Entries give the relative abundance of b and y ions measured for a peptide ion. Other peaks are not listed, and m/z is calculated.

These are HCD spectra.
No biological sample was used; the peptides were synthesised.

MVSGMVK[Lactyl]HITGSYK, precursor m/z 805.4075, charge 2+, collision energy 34
> 147.113 198 = y1
> 231.116 263 = b2
> 310.176 87 = y2
> 318.148 76 = b3
> 375.170 203 = b4
> 397.208 65 = y3
> 454.230 174 = y4
> 506.210 154 = b5
> 552.806 100 = y9^2+
> 555.277 370 = y5
> 668.361 277 = y6
> 690.353 255 = y12^2+
> 805.395 999 = b7
> 942.454 144 = b8
> 1005.536 516 = y8
> 1104.605 230 = y9
> 1235.645 132 = y10
> 1292.667 194 = y11
> 1379.699 546 = y12

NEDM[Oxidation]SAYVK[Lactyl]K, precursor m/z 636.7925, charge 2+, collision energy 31
> 147.113 576 = y1
> 244.093 532 = b2
> 347.229 999 = y2
> 359.120 376 = b3
> 384.219 71 = y6^2+
> 446.297 545 = y3
> 506.155 28 = b4
> 563.740 19 = b9^2+
> 609.361 632 = y4
> 680.398 329 = y5
> 767.430 468 = y6
> 827.288 22 = b7
> 914.465 356 = y7
> 926.356 282 = b8
> 1029.492 473 = y8

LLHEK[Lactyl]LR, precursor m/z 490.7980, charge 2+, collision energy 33
> 175.119 622 = y1
> 288.203 68 = y2
> 364.234 74 = b3
> 377.714 999 = y5^2+
> 434.256 187 = y6^2+
> 488.319 161 = y3
> 617.362 483 = y4
> 754.421 424 = y5
> 867.505 40 = y6

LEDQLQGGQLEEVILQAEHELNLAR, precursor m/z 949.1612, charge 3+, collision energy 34
> 175.119 215 = y1
> 243.134 826 = b2
> 246.156 110 = y2
> 358.161 430 = b3
> 359.240 115 = y3
> 473.283 224 = y4
> 486.219 512 = b4
> 586.367 226 = y5
> 599.304 218 = b5
> 647.349 84 = y11^2+
> 703.891 41 = y12^2+
> 715.410 283 = y6
> 727.362 53 = b6
> 753.425 60 = y13^2+
> 817.947 49 = y14^2+
> 841.405 47 = b8
> 852.469 559 = y7
> 882.468 101 = y15^2+
> 939.010 79 = y16^2+
> 981.511 346 = y8
> 1031.550 85 = y18^2+
> 1052.548 885 = y9
> 1060.061 302 = y19^2+
> 1124.090 104 = y20^2+
> 1180.607 890 = y10
> 1293.691 999 = y11
> 1406.775 672 = y12
> 1505.844 280 = y13
> 1634.886 222 = y14
> 1763.929 174 = y15
> 1877.013 46 = y16

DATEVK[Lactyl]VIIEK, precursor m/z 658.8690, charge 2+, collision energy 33
> 147.113 999 = y1
> 187.071 585 = b2
> 276.155 251 = y2
> 288.119 368 = b3
> 389.239 344 = y3
> 417.162 120 = b4
> 450.792 105 = y7^2+
> 502.324 320 = y4
> 601.392 471 = y5
> 801.508 605 = y6
> 900.576 548 = y7
> 1029.619 241 = y8
> 1130.667 190 = y9

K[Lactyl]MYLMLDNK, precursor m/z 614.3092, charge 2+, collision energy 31
> 147.113 413 = y1
> 261.156 801 = y2
> 332.164 645 = b2
> 367.199 8 = y6^2+
> 376.183 493 = y3
> 489.267 361 = y4
> 495.227 628 = b3
> 541.256 2 = b8^2+
> 608.311 125 = b4
> 620.307 385 = y5
> 733.391 346 = y6
> 739.352 65 = b5
> 852.436 21 = b6
> 896.455 999 = y7
> 967.463 6 = b7
> 1027.495 285 = y8

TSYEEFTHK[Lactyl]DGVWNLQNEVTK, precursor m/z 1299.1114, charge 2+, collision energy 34
> 147.113 256 = y1
> 189.087 85 = b2
> 248.160 749 = y2
> 347.229 348 = y3
> 352.150 99 = b3
> 476.271 285 = y4
> 481.193 228 = b4
> 590.314 615 = y5
> 610.235 151 = b5
> 718.373 436 = y6
> 831.457 290 = y7
> 858.352 130 = b7
> 870.439 120 = y14^2+
> 920.963 108 = y15^2+
> 945.500 366 = y8
> 995.411 281 = b8
> 1131.579 352 = y9
> 1195.527 426 = b9
> 1287.669 414 = y11
> 1310.554 426 = b10
> 1367.575 384 = b11
> 1402.696 344 = y12
> 1466.643 999 = b12
> 1602.812 298 = y13
> 1652.723 170 = b13
> 1739.871 191 = y14
> 1766.766 273 = b14
> 1879.850 139 = b15

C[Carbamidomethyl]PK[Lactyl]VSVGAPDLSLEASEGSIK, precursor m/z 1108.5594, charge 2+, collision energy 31
> 147.113 48 = y1
> 258.091 66 = b2
> 260.197 52 = y2
> 347.229 61 = y3
> 404.250 8 = y4
> 533.293 59 = y5
> 557.275 24 = b4
> 567.306 34 = y11^2+
> 620.325 62 = y6
> 673.346 28 = y13^2+
> 691.362 112 = y7
> 743.376 22 = b6
> 800.397 114 = b7
> 820.405 123 = y8
> 933.489 166 = y9
> 1020.521 138 = y10
> 1028.544 175 = y20^2+
> 1133.605 81 = y11
> 1283.630 20 = b12
> 1345.685 999 = y13
> 1416.722 48 = y14
> 1473.743 597 = y15
> 1572.812 138 = y16
> 1659.844 632 = y17

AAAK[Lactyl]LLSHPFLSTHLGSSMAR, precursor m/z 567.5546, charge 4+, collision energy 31
> 143.081 859 = b2
> 175.119 999 = y1
> 214.119 155 = b3
> 246.156 229 = y2
> 276.134 337 = y5^2+
> 377.197 47 = y3
> 414.235 164 = b4
> 429.716 222 = y8^2+
> 464.229 141 = y4
> 468.575 71 = y13^3+
> 480.240 211 = y9^2+
> 481.277 199 = b9^2+
> 551.261 360 = y5
> 580.966 172 = y16^3+
> 608.282 601 = y6
> 618.661 526 = y17^3+
> 653.832 260 = y12^2+
> 685.367 266 = y18^3+
> 702.359 519 = y13^2+
> 709.046 137 = y19^3+
> 721.366 367 = y7
> 770.888 120 = y14^2+
> 814.404 228 = y15^2+
> 864.494 144 = b8
> 870.946 143 = y16^2+
> 902.491 47 = b17^2+
> 927.488 146 = y17^2+
> 959.473 60 = y9
> 1046.505 166 = y10
> 1098.583 21 = y20^2+
> 1306.657 38 = y12

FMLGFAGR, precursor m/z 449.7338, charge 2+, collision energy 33
> 175.119 293 = y1
> 232.140 66 = y2
> 279.116 208 = b2
> 303.178 70 = y3
> 450.246 293 = y4
> 507.267 587 = y5
> 620.352 999 = y6
> 751.392 172 = y7

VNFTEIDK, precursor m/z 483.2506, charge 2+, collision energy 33
> 147.113 339 = y1
> 214.119 685 = b2
> 262.140 745 = y2
> 361.187 40 = b3
> 375.224 568 = y3
> 504.266 452 = y4
> 591.277 21 = b5
> 605.314 664 = y5
> 752.383 999 = y6
> 866.425 859 = y7